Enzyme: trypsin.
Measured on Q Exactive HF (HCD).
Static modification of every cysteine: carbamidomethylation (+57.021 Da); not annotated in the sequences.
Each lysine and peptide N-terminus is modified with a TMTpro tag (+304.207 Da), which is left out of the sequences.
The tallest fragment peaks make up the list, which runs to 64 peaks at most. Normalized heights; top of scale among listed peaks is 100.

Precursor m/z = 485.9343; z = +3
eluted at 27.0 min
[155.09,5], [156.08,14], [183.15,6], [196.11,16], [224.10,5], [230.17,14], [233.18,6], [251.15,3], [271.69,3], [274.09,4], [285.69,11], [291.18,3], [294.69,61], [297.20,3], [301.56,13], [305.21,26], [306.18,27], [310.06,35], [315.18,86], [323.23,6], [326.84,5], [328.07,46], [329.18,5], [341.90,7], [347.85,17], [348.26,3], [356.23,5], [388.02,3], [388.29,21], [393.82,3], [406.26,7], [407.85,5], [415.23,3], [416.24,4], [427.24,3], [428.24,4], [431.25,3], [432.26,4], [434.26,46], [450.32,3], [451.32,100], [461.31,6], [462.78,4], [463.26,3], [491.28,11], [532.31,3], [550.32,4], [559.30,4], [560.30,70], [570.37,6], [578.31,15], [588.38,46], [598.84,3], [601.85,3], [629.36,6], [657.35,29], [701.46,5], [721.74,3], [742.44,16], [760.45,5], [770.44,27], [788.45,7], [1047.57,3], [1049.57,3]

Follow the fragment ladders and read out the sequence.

The uncharged mass of the precursor at m/z 485.9343 (3+) is 1454.781 Da.

y ions: C-terminus first, starting mass water plus a proton (19.018):
y1 451.32: +432.30 = K(+304.21)
y2 588.38: +137.06 = H
y3 701.46: +113.08 = L/I
Last y ion to MH+: 754.33 = an unassigned stretch

b-ion ladder, read starting at the N-terminus, from a single proton (1.007):
b1 434.26: +433.25 = E with the terminal +304.21
b2 491.28: +57.02 = G

Across the two ladders, b 491.28 to the complement of y 701.46: 264.06 = an unassigned stretch

Together the steps give EG[gap 264.06]LHK, with each open stretch written as its mass. L is written for L/I.

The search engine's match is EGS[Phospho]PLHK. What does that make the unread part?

S[Phospho]P accounts for the 264.06 gap (calc. 264.051).
The whole peptide comes to 1454.778 Da, against 1454.781 measured.

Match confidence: confident
Fragment matches:
251.15	LH internal
294.69	y2++
305.21	intact tag
406.26	a1
434.26	b1
451.32	y1
462.78	y6-H3PO4++
491.28	b2
560.30	b3-H3PO4
570.37	y2-H2O
588.38	y2
657.35	b4-H3PO4
701.46	y3
770.44	b5-H3PO4